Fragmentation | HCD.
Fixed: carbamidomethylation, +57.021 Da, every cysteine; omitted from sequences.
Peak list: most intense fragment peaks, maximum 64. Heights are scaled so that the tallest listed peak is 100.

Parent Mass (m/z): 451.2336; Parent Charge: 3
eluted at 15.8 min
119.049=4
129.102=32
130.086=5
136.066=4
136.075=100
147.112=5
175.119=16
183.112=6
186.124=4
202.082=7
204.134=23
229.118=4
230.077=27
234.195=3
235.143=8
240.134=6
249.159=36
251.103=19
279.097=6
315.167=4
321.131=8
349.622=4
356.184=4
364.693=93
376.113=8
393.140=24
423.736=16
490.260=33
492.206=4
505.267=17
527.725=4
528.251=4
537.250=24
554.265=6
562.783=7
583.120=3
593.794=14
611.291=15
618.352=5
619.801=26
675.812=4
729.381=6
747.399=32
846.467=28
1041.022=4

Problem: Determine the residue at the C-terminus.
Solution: Lysine, written K.

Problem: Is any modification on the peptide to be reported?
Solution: Nope.

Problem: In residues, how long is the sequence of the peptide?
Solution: The peptide is 12 residues long.

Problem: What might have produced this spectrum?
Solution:
* INDYVEKGTQGK, probability 99%

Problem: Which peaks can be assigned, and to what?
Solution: 147.11 [y1 +K]; 204.13 [y2 +G]; 490.26 [y5 +GTQ]; 618.35 [y6 +K]; 747.40 [y7 +E]; 846.47 [y8 +V]; 423.74 [y8^2]; 505.27 [y9^2 +Y]; 562.78 [y10^2 +D]; 619.80 [y11^2 +N]; 129.10 [y1-H2O]; 130.09 [y1-NH3]; 186.12 [y2-H2O]; 729.38 [y7-H2O]; 554.27 [y10-NH3^2]; 611.29 [y11-NH3^2]; 315.17 [a3]; 202.08 [internal ND-CO]; 229.12 [internal VE]; 230.08 [internal ND]; 251.10 [internal DY-CO]; 279.10 [internal DY]; 393.14 [internal NDY]; 492.21 [internal NDYV]; 136.08 [imm. Y]

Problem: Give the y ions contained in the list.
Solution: y1, y2, y5, y6, y7, y8, y9, y10 and y11.

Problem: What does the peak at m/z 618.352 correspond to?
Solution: m/z 618.352 is y6: the last 6 residues (KGTQGK), charge 1+.